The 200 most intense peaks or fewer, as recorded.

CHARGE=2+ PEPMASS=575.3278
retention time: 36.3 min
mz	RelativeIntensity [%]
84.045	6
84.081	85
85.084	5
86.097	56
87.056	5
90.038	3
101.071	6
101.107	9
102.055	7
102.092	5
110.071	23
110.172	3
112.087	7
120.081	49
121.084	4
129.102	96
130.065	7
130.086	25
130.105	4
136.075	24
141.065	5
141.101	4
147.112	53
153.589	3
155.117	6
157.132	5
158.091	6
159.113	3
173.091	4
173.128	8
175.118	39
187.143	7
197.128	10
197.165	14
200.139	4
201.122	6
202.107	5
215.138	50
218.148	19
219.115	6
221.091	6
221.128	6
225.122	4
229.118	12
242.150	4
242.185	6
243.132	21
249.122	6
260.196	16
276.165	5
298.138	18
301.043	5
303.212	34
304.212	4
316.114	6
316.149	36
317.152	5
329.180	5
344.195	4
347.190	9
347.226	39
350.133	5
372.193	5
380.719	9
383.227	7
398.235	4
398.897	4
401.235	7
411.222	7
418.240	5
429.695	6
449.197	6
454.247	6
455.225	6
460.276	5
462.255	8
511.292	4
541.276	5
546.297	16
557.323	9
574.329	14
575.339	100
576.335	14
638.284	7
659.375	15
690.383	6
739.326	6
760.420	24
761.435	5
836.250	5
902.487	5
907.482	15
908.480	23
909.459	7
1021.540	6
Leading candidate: KLGYEVLEAK
Estimated probability: 99%
Could also be: -
Molecular formula: C53H88N12O16; Precursor mass error: -2.7 ppm; Protein match: histidine kinase (NITMOv2_0153, A0A0K2G6M1); Position in protein: 423-432; Organism: Nitrospira moscoviensis; Neutral mass: 1148.641 Da
Fragment annotation: 129.102 y1-H2O | 84.081 Imm-K-NH3 | 86.097 Imm-L/I | 147.112 y1 | 130.086 y1-NH3 | 136.075 Imm-Y | 908.480 y8 | 218.148 y2 | 101.107 a1 | 347.190 y3 | 102.055 Imm-E | 242.185 b2 | 1021.540 y9 | 201.122 y2-NH3 | 690.383 b6 | 84.045 Imm-E-H2O | 350.133 internal GYE | 85.084 Imm-K-NH3 M+1 | 460.276 y4 | 329.180 y3-H2O | 200.139 y2-H2O | 511.292 y9++ | 130.105 y1-H2O M+1

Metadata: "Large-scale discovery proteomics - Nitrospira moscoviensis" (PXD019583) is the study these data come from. This one is from Nitrospira moscoviensis. Protease: trypsin. Spectra from Q Exactive.